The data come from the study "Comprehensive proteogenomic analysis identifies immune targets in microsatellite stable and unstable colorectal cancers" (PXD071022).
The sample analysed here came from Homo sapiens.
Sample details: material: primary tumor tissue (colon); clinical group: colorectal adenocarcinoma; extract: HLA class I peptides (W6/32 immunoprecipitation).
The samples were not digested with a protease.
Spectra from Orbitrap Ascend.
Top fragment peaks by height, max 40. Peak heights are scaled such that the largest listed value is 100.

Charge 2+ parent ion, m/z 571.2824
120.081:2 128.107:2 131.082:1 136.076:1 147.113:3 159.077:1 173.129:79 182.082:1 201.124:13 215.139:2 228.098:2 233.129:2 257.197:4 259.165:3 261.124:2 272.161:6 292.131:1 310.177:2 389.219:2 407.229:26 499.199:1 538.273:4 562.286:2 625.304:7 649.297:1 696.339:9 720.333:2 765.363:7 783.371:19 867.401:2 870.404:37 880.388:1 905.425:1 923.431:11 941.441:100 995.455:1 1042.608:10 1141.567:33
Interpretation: SIASSASMPYK
Confidence: 99%
Elemental formula: C49H80N12O17S; Theoretical neutral mass: 1140.5485 Da; Matched intensity: 83%; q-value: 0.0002; From protein: E3 ubiquitin-protein ligase UBR5 (UBR5, O95071); Residues the ladder does not order: S1-I2
Interpreted peaks: 131.082 internal AS-CO | 136.076 imm(Y) | 147.113 y1 | 159.077 internal AS | 173.129 a2 | 201.124 b2 | 233.129 internal PY-CO | 261.124 internal PY | 272.161 b3 | 310.177 y2 | 389.219 y3-H2O | 407.229 y3 | 538.273 y4 | 625.304 y5 | 696.339 y6 | 765.363 y7-H2O | 783.371 y7 | 870.404 y8 | 923.431 y9-H2O | 941.441 y9 | 995.455 b10